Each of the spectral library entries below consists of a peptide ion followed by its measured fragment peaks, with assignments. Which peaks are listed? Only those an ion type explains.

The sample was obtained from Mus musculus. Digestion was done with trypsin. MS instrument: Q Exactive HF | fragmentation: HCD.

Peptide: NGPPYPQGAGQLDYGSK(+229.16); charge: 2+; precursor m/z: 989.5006
136.0758,52 imm Y / 155.0816,9 internal GP
195.1129,8 internal PP / 226.1189,32 internal PQ
230.1702,87 whole tag / 251.1141,10 b3-18
252.0977,63 b3-17 / 252.1340,11 internal GPP
269.1243,72 b3 / 283.1401,21 internal PQG
349.1508,13 b4-17 / 354.1767,8 internal PQGA
358.1763,32 internal PPY / 366.1773,11 b4
376.2755,34 y1 / 463.3076,24 y2
520.3293,50 y3 / 529.2412,9 b5
539.2581,9 internal PQGAGQ / 683.3928,100 y4
798.4194,41 y5 / 911.5023,22 y6
1096.5813,33 y8 / 1224.6395,22 y10
1449.7504,10 y12 / 1450.7504,10 y12 isotope
ID confidence: 0.99

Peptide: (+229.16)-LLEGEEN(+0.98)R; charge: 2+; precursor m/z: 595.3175
158.0925,17 y1-17 / 175.1190,27 y1
187.0714,9 internal EG / 230.1703,100 whole tag
243.1340,9 internal LE / 272.1355,5 y2-18
290.1457,23 y2 / 315.2590,31 a1
316.1139,6 internal EGE / 343.2538,39 b1
419.1877,7 y3 / 428.3427,6 a2
456.3382,24 b2 / 557.3857,6 a3
585.3809,21 b3 / 605.2518,16 y5
642.4028,16 b4 / 743.4507,13 a5
771.4449,24 b5 / 847.3777,9 y7
ID confidence: 0.98